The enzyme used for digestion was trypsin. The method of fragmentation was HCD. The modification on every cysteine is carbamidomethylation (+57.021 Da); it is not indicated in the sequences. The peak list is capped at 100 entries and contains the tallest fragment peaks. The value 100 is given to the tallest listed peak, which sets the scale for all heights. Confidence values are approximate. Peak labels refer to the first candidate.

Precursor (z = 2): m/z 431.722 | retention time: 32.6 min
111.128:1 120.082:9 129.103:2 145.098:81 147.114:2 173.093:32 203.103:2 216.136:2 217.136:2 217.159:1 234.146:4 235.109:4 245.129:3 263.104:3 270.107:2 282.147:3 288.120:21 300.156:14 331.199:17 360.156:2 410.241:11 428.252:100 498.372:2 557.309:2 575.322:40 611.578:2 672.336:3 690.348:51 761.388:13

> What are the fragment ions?
120.082 -> immonium F, 129.103 -> y1-18, 145.098 -> a2, 147.114 -> y1, 173.093 -> b2, 216.136 -> y2-18, 217.136 -> internal-FP-28, 234.146 -> y2, 235.109 -> internal-DF-28, 245.129 -> internal-FP, 263.104 -> internal-DF, 270.107 -> b3-18, 282.147 -> internal-PPS, 288.120 -> b3, 331.199 -> y3, 360.156 -> internal-DFP, 410.241 -> y4-18, 428.252 -> y4, 557.309 -> y5-18, 575.322 -> y5, 672.336 -> y6-18, 690.348 -> y6, 761.388 -> y7

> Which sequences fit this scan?
1. TADFPPSK: 99%

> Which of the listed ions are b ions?
b2 and b3.

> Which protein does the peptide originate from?
Intraflagellar transport protein 57 homolog (IFT57, Q9NWB7), residues 128 to 135.